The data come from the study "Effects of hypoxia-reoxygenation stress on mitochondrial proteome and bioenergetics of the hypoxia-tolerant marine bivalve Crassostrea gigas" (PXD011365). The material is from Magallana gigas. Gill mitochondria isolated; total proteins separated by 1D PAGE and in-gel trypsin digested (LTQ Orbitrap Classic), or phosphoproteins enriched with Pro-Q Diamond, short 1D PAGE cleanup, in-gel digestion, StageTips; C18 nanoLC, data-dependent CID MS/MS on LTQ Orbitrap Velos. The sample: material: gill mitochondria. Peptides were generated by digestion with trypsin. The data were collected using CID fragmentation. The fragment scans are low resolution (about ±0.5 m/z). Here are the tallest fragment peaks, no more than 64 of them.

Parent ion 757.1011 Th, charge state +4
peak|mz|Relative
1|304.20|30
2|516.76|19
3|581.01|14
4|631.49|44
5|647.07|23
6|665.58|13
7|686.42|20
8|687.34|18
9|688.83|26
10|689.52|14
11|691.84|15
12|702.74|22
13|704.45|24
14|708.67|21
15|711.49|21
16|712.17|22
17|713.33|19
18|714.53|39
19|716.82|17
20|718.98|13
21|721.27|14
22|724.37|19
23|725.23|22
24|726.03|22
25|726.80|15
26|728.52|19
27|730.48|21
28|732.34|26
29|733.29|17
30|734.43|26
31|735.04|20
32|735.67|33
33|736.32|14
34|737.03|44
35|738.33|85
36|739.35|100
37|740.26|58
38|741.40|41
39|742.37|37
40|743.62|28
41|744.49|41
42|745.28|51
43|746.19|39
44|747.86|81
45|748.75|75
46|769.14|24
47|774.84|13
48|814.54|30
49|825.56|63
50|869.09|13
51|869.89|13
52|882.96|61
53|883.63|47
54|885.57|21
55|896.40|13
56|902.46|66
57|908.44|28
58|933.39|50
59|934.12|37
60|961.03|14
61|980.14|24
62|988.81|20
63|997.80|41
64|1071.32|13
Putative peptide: KLESDIQAM[Oxidation]QTDLDEM[Oxidation]NNEVKAADER
Chance of being right: 99%
PTMs: oxidation on M9 and oxidation on M16
Elemental formula: C121H201N35O51S2
Monoisotopic mass: 3024.3652 Da
Mass error: +3.3 ppm
Bonds covered: 12 of 25
Neutral mass: 3024.375 Da
Residues the ladder does not order: K1-I6, M16-V20, K21-D24, E25-R26
Matched peaks: 304.20 is y2 | 689.52 is y6 | 647.07 is y11 2+ | 711.49 is y12 2+ | 769.14 is y13 2+ | 825.56 is y14 2+ | 882.96 is y15 2+ | 933.39 is y16 2+ | 665.58 is y17 3+ | 1071.32 is y18 2+ | 714.53 is y18 3+ | 738.33 is y19 3+ | 686.42 is b6 | 814.54 is b7 | 885.57 is b8 | 581.01 is b10 2+ | 631.49 is b11 2+ | 688.83 is b12 2+ | 745.28 is b13 2+ | 997.80 is y17 2+ or b17 2+